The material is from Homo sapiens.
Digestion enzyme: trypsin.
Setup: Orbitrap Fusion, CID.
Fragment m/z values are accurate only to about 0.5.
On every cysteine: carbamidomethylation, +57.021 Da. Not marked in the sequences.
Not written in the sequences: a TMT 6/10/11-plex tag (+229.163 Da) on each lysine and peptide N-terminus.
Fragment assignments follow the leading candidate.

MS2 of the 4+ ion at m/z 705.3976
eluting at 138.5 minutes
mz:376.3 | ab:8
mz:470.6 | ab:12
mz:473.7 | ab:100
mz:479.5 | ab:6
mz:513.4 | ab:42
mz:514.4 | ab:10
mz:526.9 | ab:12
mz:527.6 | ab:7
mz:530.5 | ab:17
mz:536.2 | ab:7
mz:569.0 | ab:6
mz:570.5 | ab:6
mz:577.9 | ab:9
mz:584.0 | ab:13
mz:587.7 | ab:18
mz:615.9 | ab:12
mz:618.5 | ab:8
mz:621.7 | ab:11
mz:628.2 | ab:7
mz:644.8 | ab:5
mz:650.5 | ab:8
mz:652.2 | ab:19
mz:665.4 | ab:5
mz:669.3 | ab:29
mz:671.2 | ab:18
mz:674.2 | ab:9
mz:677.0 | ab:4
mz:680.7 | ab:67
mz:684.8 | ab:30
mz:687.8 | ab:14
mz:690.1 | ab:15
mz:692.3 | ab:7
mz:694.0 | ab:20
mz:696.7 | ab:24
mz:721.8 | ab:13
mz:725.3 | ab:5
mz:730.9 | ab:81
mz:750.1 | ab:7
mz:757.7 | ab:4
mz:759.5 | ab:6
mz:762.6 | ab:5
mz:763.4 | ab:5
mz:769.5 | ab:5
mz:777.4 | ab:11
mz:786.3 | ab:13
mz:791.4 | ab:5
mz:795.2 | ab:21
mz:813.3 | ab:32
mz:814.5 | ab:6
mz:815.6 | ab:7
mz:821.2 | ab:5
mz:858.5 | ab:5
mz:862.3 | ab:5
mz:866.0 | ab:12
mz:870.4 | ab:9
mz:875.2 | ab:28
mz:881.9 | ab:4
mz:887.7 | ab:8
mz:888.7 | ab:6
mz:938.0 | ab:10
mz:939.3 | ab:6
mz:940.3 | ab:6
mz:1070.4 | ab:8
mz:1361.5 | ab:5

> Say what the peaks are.
376.3: y1
473.7: y4²⁺
587.7: y6²⁺
652.2: y7²⁺
680.7: y8²⁺
795.2: y10²⁺
875.2: y11²⁺
584.0: y11³⁺
621.7: y12³⁺
650.5: y13³⁺
769.5: y16³⁺
513.4: b3
870.4: b6
615.9: b9²⁺
938.0: b15²⁺
866.0: y11-H2O²⁺
750.1: b12-H2O²⁺
514.4: b3 M+1

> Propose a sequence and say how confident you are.
AIVPPYSLCQTGEDLPKDK
Reliability: very high, 99%
Also possible: none

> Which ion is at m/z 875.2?
What appears at m/z 875.2 is y11²⁺, namely the last 11 residues (CQTGEDLPKDK), charge 2+.